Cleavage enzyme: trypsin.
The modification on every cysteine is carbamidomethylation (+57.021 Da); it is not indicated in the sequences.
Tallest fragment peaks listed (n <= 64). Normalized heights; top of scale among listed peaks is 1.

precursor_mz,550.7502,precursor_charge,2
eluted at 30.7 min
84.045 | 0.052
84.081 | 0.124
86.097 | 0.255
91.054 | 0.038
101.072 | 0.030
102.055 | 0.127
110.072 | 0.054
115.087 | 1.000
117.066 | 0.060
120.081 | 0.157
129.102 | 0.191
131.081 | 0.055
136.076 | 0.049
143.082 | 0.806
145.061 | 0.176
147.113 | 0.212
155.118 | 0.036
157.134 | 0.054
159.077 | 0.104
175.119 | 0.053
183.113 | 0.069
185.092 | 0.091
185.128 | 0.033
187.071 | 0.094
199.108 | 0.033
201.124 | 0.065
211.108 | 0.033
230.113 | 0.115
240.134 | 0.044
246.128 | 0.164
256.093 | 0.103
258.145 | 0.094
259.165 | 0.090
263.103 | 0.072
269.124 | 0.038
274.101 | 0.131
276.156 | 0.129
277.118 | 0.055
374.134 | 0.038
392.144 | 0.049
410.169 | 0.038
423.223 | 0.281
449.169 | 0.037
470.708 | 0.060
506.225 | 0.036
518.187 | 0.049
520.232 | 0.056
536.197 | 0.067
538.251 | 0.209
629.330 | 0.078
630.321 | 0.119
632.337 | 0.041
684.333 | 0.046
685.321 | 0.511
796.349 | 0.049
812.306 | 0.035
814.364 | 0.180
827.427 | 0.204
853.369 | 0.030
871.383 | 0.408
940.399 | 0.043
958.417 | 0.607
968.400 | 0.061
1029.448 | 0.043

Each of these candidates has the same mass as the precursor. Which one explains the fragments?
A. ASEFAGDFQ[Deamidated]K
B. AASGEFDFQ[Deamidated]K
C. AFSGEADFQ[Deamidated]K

Answer: B, AASGEFDFQ[Deamidated]K.

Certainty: secure
Assigned peaks: {"84.045": "imm. E-H2O", "84.081": "imm. K-NH3", "102.055": "imm. E", "115.087": "a2", "117.066": "SG-CO internal", "120.081": "imm. F", "129.102": "y1-H2O", "131.081": "AS-CO internal", "143.082": "b2", "145.061": "SG internal", "147.113": "y1", "159.077": "AS internal", "187.071": "GE internal", "230.113": "b3", "256.093": "SGE-H2O internal", "258.145": "y2-H2O", "263.103": "FD internal", "269.124": "b4-H2O", "274.101": "SGE internal", "276.156": "y2", "277.118": "EF internal", "374.134": "EFD-H2O internal", "392.144": "EFD internal", "410.169": "FDF internal", "423.223": "y3", "449.169": "GEFD internal", "470.708": "y8-H2O 2+", "506.225": "y9-H2O 2+", "538.251": "y4", "685.321": "y5", "796.349": "y6-H2O", "814.364": "y6", "853.369": "y7-H2O", "871.383": "y7", "940.399": "y8-H2O", "958.417": "y8", "1029.448": "y9"}